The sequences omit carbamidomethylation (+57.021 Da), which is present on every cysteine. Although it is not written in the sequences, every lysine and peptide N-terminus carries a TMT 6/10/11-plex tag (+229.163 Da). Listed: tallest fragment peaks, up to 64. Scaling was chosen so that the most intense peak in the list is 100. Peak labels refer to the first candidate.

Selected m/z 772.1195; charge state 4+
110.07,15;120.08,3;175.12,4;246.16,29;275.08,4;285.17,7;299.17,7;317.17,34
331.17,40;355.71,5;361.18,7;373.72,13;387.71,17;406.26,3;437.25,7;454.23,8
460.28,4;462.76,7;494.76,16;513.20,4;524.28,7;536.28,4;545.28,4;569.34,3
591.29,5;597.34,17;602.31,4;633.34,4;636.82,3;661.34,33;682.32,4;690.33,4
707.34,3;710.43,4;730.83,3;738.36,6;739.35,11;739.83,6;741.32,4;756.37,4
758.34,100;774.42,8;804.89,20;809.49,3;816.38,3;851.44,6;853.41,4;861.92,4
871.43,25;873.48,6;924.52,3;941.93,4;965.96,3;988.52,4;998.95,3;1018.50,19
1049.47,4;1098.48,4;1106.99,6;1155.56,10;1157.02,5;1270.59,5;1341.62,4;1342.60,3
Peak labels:
| m/z | ion |
|---|---|
| 758.34 | y7 |
| 331.17 | b3^2 |
| 661.34 | b3 |
| 246.16 | y2 |
| 871.43 | y8 |
| 804.89 | y15^2 |
| 1018.50 | y9 |
| 387.71 | b4^2 |
| 597.34 | b3-CH4SO |
| 494.76 | b6^2 |
| 110.07 | H immonium |
| 739.35 | b10^2 |
| 1155.56 | y10 |
| 454.23 | internal PGLAD |
| 774.42 | b4 |
| 524.28 | b2 |
| 437.25 | b5^2 |
| 361.18 | y3 |
| 873.48 | b5 |
| 1106.99 | y20^2 |
| 591.29 | internal PGLADH |
| 1270.59 | y11 |
| 756.37 | y14^2 |
| 1341.62 | y12 |
| 1049.47 | y19^2 |
| 741.32 | y7-NH3 |
| 175.12 | y1 |
| 536.28 | b7-H2O^2 |
| 633.34 | a3 |
| 460.28 | b2-CH4SO |
| 988.52 | b6 |
| 861.92 | y16^2 |
| 941.93 | y17^2 |
| 513.20 | internal PANDD |
| 682.32 | b9^2 |
| 853.41 | y8-H2O |
| 602.31 | b8^2 |
| 545.28 | b7^2 |
| 275.08 | internal NC |
| 1098.48 | y20-NH3^2 |
| 965.96 | b15^2 |
| 809.49 | b5-CH4SO |
| 816.38 | b12^2 |
| 924.52 | b6-CH4SO |
| 998.95 | y18^2 |
| 120.08 | F immonium |
| 730.83 | b10-NH3^2 |
Hits: {"M[+15.9949]FHIVDTNCNPGLADHFIPANDDAR": 0.99}
Modifications: oxidation on M1 | Elemental formula: C130[13C]4H202N37[15N]O42S2 | Bonds covered: 20 of 24 | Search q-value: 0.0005

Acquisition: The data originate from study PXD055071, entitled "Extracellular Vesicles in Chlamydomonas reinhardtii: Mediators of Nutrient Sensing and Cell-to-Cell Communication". This one is from Chlamydomonas reinhardtii. The sample: material: extracellular vesicles from culture medium. Proteolysis: trypsin. Mass spectrometer: Orbitrap Fusion. Fragmentation method: HCD.